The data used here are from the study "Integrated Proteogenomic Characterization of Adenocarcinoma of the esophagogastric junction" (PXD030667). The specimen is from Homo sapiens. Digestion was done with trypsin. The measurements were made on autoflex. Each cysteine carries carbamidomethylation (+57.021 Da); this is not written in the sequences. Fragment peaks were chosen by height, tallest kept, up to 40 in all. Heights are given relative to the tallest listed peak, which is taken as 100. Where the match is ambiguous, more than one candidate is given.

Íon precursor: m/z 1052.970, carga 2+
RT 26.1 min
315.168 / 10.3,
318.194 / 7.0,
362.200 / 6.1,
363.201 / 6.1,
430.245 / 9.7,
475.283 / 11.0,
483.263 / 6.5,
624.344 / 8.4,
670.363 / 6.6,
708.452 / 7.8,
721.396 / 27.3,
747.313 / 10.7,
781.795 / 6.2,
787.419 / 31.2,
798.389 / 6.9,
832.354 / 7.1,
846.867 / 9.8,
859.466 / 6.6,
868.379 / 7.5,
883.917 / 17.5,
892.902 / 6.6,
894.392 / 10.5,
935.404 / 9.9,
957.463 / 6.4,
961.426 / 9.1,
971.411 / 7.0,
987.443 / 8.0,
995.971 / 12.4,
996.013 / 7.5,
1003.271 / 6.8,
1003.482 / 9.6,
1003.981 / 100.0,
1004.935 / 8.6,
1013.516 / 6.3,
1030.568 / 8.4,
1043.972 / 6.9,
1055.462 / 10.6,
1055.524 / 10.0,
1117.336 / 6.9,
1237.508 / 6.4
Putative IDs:
#1 LQTAS[Phospho]DESYKDPTNIQSK [possible]
#2 LQTASDES[Phospho]YKDPTNIQSK [unlikely]
#3 LQT[Phospho]ASDESYKDPTNIQSK [unlikely]
#4 LQTASDESY[Phospho]KDPTNIQSK [unlikely]
Same sequence; the site is what is uncertain.
Protein match: Spectrin alpha chain, non-erythrocytic 1 (SPTAN1, Q13813) | Protein's organism: Homo sapiens | Neutral mass: 2103.925 Da
Annotated peaks (best match): 362.200 is y3, 475.283 is y4, 787.419 is y7, 1030.568 is y9, 1013.516 is y9-NH3, 987.443 is y17-H2O++, 483.263 is b5-H3PO4, 971.411 is b17-NH3++, 1003.981 is precursor-H3PO4++, 1043.972 is precursor-H2O++